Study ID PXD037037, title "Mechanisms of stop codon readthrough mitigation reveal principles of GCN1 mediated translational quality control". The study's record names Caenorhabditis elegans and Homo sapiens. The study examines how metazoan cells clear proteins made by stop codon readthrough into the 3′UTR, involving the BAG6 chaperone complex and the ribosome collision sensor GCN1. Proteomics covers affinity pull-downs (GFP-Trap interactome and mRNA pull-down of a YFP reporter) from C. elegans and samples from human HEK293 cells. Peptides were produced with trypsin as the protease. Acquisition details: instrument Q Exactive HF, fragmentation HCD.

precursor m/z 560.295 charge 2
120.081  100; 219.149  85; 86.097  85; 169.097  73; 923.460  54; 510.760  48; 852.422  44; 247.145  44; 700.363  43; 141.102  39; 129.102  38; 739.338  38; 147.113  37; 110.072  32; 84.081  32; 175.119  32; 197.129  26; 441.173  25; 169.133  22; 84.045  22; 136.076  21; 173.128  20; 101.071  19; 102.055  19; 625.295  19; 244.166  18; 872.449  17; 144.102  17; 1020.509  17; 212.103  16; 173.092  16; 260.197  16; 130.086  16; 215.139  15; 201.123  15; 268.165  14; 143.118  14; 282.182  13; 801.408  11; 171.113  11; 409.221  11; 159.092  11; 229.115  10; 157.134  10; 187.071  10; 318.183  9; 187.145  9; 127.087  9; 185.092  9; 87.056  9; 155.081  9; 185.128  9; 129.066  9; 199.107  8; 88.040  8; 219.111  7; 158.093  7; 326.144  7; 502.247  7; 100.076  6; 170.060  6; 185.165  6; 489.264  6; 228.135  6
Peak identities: 175.119: y1 +R | 409.221: y3 +AY | 625.295: y5 +SE | 739.338: y6 +N | 852.422: y7 +L | 923.460: y8 +A | 1020.509: y9 +P | 510.760: y9 2+ | 197.129: b2 +VP | 268.165: b3 +A | 158.093: y1-NH3 | 502.247: y9-NH3 2+ | 169.133: a2 | 282.182: int(PAL) | 84.045: imm. E-H2O | 86.097: imm. L/I | 87.056: imm. N | 102.055: imm. E | 136.076: imm. Y
Peptide candidates:
- VPALNSEAYR 99%
Molecular formula: C49H78N14O16; Theoretical neutral mass: 1118.5720 Da; Backbone bonds with an ion: 7 of 9; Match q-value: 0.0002; Observed mass: 1118.575 Da; Order not fixed by the main ion series: S6-E7, A8-Y9